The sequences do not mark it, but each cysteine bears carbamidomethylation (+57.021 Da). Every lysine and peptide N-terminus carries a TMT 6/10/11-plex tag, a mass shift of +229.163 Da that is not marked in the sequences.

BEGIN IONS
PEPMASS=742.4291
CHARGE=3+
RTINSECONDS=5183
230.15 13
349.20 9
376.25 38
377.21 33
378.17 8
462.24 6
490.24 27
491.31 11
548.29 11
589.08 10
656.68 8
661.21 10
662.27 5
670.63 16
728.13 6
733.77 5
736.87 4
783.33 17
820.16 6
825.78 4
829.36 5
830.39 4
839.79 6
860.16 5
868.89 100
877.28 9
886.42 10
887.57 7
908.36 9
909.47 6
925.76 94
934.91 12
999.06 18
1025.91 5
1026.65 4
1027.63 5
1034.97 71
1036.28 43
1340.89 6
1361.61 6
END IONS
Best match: not identified
Measured neutral mass: 2224.265 Da

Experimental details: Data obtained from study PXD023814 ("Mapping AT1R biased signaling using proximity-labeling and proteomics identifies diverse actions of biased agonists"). The sample was taken from Homo sapiens. Sample conditions: material: cells (streptavidin-enriched proximity-labeled proteins); genotype: doxycycline-inducible AT1R-APEX overexpression; extract: biotin-streptavidin enrichment; method: TMT multiplexed labeling, Orbitrap. Cleavage enzyme: trypsin. MS/MS fragmentation: CID. Fragment m/z values are accurate only to about 0.5.